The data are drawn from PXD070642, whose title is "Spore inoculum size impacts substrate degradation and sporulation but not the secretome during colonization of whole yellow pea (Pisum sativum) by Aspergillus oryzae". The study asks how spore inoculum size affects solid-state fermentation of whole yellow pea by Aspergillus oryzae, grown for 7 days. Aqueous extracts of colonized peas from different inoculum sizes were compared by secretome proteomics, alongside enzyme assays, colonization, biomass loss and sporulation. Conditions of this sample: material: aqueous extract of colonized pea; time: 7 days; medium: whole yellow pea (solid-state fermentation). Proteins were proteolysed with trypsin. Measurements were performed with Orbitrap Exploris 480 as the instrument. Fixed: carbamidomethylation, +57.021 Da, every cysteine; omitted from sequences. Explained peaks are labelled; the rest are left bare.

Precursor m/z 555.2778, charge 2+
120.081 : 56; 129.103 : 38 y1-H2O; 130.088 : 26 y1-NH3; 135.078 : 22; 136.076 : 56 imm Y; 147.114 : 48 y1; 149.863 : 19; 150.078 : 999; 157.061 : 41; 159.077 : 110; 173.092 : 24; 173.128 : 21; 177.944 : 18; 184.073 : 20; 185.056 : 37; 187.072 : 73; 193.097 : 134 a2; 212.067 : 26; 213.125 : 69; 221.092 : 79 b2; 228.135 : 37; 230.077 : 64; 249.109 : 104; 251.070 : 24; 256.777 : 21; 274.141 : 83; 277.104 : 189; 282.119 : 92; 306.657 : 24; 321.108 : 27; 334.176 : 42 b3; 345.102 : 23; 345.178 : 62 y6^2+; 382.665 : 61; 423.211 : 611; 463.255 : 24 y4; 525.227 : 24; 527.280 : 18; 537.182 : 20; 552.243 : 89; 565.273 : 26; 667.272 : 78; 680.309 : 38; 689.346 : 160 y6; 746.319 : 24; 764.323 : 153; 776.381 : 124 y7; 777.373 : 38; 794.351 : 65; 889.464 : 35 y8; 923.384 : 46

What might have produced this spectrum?
GYLSPESQTK, 99%

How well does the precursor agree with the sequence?
Theoretical m/z = 555.2773, thus error = +0.9 ppm.

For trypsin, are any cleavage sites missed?
None present.

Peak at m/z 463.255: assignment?
m/z 463.255 is due to y4, that is, the last 4 residues (SQTK), charge 1+.